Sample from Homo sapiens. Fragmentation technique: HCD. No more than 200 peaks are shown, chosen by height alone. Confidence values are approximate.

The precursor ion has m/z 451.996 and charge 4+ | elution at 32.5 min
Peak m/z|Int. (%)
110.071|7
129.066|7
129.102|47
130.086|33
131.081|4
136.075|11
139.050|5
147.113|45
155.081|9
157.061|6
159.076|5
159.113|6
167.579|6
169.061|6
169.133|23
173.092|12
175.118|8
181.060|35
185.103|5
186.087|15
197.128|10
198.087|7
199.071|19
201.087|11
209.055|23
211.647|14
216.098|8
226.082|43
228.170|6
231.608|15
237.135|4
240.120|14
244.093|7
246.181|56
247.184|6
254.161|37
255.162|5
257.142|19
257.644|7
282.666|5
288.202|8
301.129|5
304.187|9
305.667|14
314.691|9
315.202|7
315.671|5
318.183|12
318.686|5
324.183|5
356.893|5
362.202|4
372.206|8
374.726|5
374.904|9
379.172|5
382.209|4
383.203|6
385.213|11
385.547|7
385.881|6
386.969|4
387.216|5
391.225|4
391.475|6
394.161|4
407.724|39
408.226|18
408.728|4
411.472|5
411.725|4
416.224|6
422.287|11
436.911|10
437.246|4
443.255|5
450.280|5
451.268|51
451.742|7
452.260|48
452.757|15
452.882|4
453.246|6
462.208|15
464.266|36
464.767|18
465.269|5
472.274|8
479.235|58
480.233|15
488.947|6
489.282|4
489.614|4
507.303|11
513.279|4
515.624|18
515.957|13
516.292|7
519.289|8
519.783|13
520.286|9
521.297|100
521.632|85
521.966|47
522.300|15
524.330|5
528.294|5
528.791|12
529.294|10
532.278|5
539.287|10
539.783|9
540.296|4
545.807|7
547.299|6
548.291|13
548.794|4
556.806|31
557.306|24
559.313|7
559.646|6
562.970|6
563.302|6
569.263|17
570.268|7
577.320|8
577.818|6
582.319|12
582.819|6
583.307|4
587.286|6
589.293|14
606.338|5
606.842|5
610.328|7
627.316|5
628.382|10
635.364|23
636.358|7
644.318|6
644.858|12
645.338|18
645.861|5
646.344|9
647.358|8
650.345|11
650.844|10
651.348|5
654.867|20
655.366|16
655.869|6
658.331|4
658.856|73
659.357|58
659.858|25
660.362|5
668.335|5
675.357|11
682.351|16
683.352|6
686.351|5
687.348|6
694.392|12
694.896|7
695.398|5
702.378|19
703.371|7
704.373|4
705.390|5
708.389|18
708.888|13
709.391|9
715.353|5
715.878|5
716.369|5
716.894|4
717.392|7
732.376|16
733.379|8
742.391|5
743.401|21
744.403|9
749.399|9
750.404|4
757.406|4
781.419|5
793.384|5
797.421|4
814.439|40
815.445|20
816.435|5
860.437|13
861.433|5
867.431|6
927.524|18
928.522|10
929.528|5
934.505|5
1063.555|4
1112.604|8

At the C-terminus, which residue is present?
K = lysine.

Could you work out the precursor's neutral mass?
Result 1803.955 Da; calc: (m/z − 1.00728) × 4.

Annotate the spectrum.
521.30 = y(14)^3 | 521.63 = y(14)^3 M+1 | 479.24 = b(4)-H2O | 246.18 = y(2) | 129.10 = y(1)-H2O | 521.97 = y(14)^3 M+2 | 147.11 = y(1) | 226.08 = b(2)-H2O | 814.44 = y(7) | 407.72 = y(7)^2 | 254.16 = internal PR | 464.27 = y(8)^2 | 130.09 = y(1)-NH3 | 556.81 = y(10)^2 | 557.31 = y(10)^2 M+1 | 169.13 = internal PV-CO | 635.36 = internal PRPVGQ | 743.40 = y(6) | 654.87 = y(12)^2 | 815.45 = y(7) M+1 | 408.23 = y(7)^2 M+1 | 464.77 = y(8)^2 M+1 | 927.52 = y(8) | 655.37 = y(12)^2 M+1 | 732.38 = b(7)-H2O | 186.09 = internal GQ | 522.30 = y(14)^3 M+3 | 240.12 = b(4)-H2O^2 | 860.44 = b(8)-H2O | 519.78 = y(9)-NH3^2 | 548.29 = y(10)-NH3^2 | 507.30 = internal PRPVG | 675.36 = b(6)-H2O | 197.13 = internal PV | 928.52 = y(8) M+1 | 436.91 = y(12)^3 | 628.38 = y(5) | 520.29 = y(9)-NH3^2 M+1 | 314.69 = y(5)^2 | 744.40 = y(6) M+1 | 216.10 = a(2) | 733.38 = b(7)-H2O M+1 | 519.29 = y(9)-H2O^2 | 1112.60 = y(10) | 372.21 = y(6)^2 | 472.27 = y(4) | 244.09 = b(2) | 559.31 = y(15)^3 | 559.65 = y(15)^3 M+1 | 655.87 = y(12)^2 M+2 | 247.18 = y(2) M+1 | 228.17 = y(2)-H2O | 391.48 = y(14)^4 M+1 | 383.20 = internal RPE | 488.95 = y(13)^3 | 606.84 = y(11)^2 M+1 | 465.27 = y(8)^2 M+2 | 606.34 = y(11)^2 | 715.88 = b(13)^2 | 528.29 = y(9)^2 | 255.16 = internal PR M+1 | 861.43 = b(8)-H2O M+1 | 929.53 = y(8) M+2 | 450.28 = internal PRPV | 437.25 = y(12)^3 M+1 | 489.28 = y(13)^3 M+1 | 391.23 = y(14)^4 | 489.61 = y(13)^3 M+2 | 408.73 = y(7)^2 M+2 | 797.42 = y(7)-NH3 | 382.21 = internal PVGQ | 548.79 = y(10)-NH3^2 M+1

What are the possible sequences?
ENPRPVGQLADRPEVK
Confidence: 0.99